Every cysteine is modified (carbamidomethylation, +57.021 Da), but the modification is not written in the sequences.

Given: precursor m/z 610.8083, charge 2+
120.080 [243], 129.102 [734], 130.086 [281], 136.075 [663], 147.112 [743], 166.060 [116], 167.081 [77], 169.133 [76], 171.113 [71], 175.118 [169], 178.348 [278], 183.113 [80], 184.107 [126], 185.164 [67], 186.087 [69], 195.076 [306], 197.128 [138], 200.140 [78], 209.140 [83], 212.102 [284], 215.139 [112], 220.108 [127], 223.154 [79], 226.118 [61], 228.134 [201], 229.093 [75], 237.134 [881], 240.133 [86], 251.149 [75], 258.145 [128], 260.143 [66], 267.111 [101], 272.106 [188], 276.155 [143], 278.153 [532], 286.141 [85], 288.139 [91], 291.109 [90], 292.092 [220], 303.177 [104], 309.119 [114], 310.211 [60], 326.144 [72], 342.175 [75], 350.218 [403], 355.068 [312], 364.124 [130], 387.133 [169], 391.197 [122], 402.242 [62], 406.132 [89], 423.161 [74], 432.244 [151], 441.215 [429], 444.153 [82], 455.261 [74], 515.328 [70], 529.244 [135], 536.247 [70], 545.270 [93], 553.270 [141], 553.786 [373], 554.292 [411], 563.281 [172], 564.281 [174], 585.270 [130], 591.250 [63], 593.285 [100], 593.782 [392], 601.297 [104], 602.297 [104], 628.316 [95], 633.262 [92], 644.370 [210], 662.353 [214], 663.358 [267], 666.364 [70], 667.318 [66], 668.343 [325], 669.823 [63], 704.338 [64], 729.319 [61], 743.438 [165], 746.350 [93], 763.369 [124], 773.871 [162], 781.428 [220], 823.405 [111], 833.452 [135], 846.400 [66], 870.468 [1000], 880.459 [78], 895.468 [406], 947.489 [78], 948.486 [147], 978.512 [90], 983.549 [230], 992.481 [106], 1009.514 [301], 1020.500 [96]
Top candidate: NPNNLNLYMK, 99%
Mods: none | Molecular formula: C53H85N15O16S | Cleavages seen: 9 of 9 | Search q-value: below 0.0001 | Neutral mass: 1219.602 Da | Order not fixed by the main ion series: none
Assignments: 129.102 is y1-H2O, 130.086 is y1-NH3, 136.075 is imm. Y, 147.112 is y1, 184.107 is a2, 195.076 is b2-NH3, 212.102 is b2, 260.143 is y2-H2O, 278.153 is y2, 309.119 is b3-NH3, 326.144 is b3, 342.175 is NNL internal, 391.197 is NLY internal, 423.161 is b4-NH3, 441.215 is y3, 455.261 is NLNL internal, 536.247 is b5-NH3, 545.270 is y9-NH3++, 553.270 is b5, 553.786 is y9++, 554.292 is y9++ M+1, 602.297 is prec-NH3++, 667.318 is b6, 668.343 is y5, 763.369 is b7-NH3, 781.428 is y6, 895.468 is y7, 992.481 is y8-NH3, 1009.514 is y8

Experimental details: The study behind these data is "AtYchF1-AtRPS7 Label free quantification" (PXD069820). The specimen is from Arabidopsis thaliana. Label-free proteomics of Arabidopsis seedlings overexpressing AtYchF1 or AtRPS7 in their respective knockdown mutant backgrounds. Lines expressing interaction-deficient mutant forms are included to assess the functional significance of the YchF1–RPS7 interaction, with Columbia wild type as a control. Sample conditions: material: whole seedlings; time: 11 days old. Enzymatic digestion was performed using trypsin. Fragmentation was carried out by HCD, with Orbitrap Fusion Lumos as the instrument.